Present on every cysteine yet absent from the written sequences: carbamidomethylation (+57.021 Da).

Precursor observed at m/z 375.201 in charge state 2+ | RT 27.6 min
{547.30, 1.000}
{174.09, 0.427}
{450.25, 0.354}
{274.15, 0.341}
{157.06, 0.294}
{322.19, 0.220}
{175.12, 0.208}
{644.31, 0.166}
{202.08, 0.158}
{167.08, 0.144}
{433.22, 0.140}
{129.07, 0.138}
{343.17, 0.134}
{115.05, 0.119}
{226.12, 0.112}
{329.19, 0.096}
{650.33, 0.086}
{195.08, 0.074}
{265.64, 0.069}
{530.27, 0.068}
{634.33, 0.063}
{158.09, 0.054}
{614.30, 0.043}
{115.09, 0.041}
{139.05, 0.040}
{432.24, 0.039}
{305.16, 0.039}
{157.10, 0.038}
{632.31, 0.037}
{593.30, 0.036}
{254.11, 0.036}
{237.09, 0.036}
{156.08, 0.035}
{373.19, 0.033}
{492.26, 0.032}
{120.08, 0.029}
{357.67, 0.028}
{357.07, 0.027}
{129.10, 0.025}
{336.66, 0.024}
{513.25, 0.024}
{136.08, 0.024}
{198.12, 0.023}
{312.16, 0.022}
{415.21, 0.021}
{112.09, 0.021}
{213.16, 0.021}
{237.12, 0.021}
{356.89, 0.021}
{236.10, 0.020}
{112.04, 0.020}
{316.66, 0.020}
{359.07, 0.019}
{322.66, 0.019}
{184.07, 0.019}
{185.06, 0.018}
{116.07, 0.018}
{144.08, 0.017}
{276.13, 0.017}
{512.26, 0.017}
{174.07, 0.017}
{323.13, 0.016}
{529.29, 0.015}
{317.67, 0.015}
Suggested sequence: VGTYPGR
Match confidence: 90%
Calculated monoisotopic mass: 748.3868 Da; Bond coverage: 5 of 6; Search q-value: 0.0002; Measured neutral mass: 748.387 Da; Order taken from the database: P5-G6
Peaks accounted for:
immonium R-NH3 112.09
a(2) 129.10
immonium Y 136.08
b(2) 157.10
y(1)-NH3 158.09
y(1) 175.12
y(3)-NH3 312.16
y(6)-H2O++ 316.66
y(3) 329.19
y(4) 492.26
y(5) 593.30
y(6)-H2O 632.31
y(6) 650.33

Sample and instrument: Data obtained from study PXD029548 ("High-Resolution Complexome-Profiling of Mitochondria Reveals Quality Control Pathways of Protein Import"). The sample comes from Saccharomyces cerevisiae. Recorded for this sample: material: isolated mitochondria; extract: digitonin-solubilised protein complexes, blue native gel slice; fraction: gel slice 113. Proteolytic enzyme: trypsin. The measurements were made on Orbitrap Exploris 480.